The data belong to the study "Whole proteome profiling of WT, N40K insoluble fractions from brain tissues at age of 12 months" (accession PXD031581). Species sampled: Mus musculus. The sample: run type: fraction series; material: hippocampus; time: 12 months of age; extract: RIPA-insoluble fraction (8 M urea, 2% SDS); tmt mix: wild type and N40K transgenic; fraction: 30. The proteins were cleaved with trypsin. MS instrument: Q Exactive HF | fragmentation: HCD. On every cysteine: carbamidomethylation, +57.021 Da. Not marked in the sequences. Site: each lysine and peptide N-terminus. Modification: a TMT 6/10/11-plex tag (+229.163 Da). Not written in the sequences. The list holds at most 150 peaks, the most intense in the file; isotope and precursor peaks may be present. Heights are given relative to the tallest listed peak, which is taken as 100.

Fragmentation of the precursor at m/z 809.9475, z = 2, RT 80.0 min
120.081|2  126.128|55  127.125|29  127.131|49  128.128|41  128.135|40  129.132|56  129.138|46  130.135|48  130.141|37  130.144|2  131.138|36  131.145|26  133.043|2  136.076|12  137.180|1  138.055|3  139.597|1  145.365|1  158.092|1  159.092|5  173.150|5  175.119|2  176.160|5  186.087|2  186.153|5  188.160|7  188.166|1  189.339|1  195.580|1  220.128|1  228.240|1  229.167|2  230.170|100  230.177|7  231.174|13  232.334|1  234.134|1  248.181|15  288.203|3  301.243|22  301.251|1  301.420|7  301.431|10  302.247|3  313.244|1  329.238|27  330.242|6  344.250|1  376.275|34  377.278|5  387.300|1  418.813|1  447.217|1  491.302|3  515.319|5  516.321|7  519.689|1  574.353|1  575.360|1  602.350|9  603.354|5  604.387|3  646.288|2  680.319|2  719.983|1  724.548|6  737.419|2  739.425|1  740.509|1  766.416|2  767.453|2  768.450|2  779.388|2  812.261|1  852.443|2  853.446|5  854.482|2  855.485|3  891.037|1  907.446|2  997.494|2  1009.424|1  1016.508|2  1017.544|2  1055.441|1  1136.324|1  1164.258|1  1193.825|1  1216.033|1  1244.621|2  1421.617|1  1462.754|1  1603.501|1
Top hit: VWSYSYLDK [0.99]
Modified residues: only the fixed ones; Monoisotopic mass: 1617.8808 Da; Precursor mass error: -0.2 ppm; Organism: Mus musculus; Neutral mass: 1617.880 Da
Ion assignments: 376.275 is y1, 491.302 is y2, 604.387 is y3, 767.453 is y4, 854.482 is y5, 1017.544 is y6, 329.238 is b1, 515.319 is b2, 602.350 is b3, 852.443 is b5, 997.494 is b6-H2O, 301.243 is a1, 574.353 is a3, 136.076 is immonium Y, 159.092 is immonium W, 230.170 is whole tag, 126.128 is tag reporter, 127.125 is tag reporter, 127.131 is tag reporter, 128.128 is tag reporter, 128.135 is tag reporter, 129.132 is tag reporter, 129.138 is tag reporter, 130.135 is tag reporter, 130.141 is tag reporter, 130.144 is tag reporter, 131.138 is tag reporter, 131.145 is tag reporter, 231.174 is whole tag+i, 330.242 is b1+i, 377.278 is y1+i, 603.354 is b3+i, 768.450 is y4+i